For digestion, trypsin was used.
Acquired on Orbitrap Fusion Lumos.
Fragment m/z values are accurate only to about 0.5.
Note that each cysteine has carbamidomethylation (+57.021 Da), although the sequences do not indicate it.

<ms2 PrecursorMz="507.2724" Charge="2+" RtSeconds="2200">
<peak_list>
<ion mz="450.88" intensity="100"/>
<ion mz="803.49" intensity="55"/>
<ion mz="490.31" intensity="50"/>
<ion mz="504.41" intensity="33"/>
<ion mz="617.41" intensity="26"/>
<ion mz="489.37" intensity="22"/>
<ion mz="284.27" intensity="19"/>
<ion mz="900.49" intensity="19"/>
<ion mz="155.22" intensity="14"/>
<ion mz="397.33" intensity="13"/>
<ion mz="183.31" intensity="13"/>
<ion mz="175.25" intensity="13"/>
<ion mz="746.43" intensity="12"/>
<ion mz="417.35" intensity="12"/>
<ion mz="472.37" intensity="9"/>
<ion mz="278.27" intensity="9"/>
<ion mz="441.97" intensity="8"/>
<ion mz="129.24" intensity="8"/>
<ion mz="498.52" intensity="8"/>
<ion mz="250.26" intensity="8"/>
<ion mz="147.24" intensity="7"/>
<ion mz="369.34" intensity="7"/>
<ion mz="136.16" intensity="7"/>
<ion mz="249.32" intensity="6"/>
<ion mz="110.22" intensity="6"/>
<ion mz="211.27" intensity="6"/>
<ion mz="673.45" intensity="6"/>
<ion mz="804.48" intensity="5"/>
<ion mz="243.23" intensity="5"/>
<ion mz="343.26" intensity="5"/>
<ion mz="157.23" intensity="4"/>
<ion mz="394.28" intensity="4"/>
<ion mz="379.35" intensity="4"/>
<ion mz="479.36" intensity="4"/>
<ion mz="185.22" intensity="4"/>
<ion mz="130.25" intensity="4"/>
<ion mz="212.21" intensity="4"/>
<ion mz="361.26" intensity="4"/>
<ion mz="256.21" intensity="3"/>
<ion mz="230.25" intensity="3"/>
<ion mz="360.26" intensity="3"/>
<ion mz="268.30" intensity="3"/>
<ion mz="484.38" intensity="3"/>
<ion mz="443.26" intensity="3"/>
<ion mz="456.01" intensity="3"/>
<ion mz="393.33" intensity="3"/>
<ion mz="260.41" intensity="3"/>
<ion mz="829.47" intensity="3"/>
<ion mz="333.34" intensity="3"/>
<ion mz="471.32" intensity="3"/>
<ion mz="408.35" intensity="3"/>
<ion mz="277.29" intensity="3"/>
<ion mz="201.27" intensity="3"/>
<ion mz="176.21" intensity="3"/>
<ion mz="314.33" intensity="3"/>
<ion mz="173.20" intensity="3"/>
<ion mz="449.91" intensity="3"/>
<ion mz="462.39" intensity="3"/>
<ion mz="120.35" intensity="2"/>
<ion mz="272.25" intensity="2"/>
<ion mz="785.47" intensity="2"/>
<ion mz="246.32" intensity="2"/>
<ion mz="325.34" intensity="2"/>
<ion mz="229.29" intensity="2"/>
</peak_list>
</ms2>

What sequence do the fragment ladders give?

Neutral mass 1012.530 Da (precursor m/z 507.2724, 2+).

The y ladder begins at 19.018 (water plus a proton) and is read from the C-terminus:
y1 175.25: +156.23 = R
y3 360.26: +185.01 = tentatively A + N, or G + K/Q, order unknown
y4 417.35: +57.09 = G
y5 504.41: +87.06 = S
y6 617.41: +113.00 = L/I
y7 746.43: +129.02 = E
y8 803.49: +57.06 = G
y9 900.49: +97.00 = P
Delta mass, final y ion to intact peptide (MH+): 113.05 = L/I

The b-ion series, read from the N-terminus, with a start of 1.007 (one proton):
b2 211.27: +210.26 = tentatively L/I + P, order unknown
b3 268.30: +57.03 = G
b4 397.33: +129.03 = E

Together the steps give LPGELSG[185.01 Da]R, with each open stretch written as its mass. L stands for leucine or isoleucine, which have the same mass.

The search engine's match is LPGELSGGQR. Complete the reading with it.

GQ weighs 185.080, for the gap of 185.01.
Whole peptide: calculated 1012.530 Da, measured 1012.530.

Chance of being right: 99%
Identified fragments: y(1)-H2O = 157.23 | y(1) = 175.25 | a(2) = 183.31 | b(2) = 211.27 | b(3)-H2O = 250.26 | b(3) = 268.30 | y(3)-NH3 = 343.26 | y(3) = 360.26 | a(4) = 369.34 | b(4)-H2O = 379.35 | b(4) = 397.33 | y(4) = 417.35 | y(9)-H2O^2 = 441.97 | y(9)^2 = 450.88 | parent-H2O^2 = 498.52 | y(5) = 504.41 | y(6) = 617.41 | y(7) = 746.43 | y(8)-H2O = 785.47 | y(8) = 803.49 | y(8) iso1 = 804.48 | y(9) = 900.49